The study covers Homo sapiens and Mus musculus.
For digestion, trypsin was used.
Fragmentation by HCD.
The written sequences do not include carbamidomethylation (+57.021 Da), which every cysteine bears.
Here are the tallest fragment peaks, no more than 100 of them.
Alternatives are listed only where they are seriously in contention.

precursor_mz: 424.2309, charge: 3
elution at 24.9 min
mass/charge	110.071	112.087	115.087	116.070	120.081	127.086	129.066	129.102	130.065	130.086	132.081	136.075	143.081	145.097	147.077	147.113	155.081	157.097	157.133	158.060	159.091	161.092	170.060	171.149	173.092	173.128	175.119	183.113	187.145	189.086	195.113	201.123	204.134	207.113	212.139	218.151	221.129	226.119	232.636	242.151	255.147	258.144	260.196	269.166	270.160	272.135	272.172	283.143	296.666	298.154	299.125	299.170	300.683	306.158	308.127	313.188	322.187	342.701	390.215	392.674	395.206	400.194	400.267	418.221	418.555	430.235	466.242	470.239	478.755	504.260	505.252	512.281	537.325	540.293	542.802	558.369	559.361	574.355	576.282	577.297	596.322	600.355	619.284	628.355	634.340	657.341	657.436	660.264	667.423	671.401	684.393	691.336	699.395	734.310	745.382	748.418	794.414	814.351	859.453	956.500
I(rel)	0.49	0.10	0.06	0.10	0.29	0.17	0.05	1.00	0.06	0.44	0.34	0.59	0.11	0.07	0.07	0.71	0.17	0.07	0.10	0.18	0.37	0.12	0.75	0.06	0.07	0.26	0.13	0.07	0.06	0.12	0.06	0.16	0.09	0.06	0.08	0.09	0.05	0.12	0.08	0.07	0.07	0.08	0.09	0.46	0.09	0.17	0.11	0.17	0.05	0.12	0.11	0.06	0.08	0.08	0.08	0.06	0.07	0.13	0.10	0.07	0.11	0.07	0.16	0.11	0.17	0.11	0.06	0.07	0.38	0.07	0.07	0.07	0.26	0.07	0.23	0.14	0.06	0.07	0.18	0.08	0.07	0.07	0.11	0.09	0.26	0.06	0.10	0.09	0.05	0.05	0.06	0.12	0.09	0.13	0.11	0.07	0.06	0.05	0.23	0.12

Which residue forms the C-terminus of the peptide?
K, lysine.

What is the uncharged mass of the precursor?
1269.671 Da. Working: subtract the proton mass 1.00728 from the m/z, then multiply by 3.

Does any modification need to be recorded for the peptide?
No.

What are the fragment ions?
- y1-H2O, 129.102
- y1, 147.113
- y1-NH3, 130.086
- y9 2+, 478.755
- immonium W, 159.091
- y6, 634.340
- y10 2+, 542.802
- y8, 859.453
- parent-NH3 3+, 418.555
- b2-NH3, 298.154
- y9, 956.500
- parent-H2O 3+, 418.221
- b3-NH3, 395.206
- y2, 260.196
- y9-NH3 2+, 470.239
- b4 2+, 255.147

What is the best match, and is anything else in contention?
WKPPQGTESIK [almost certain]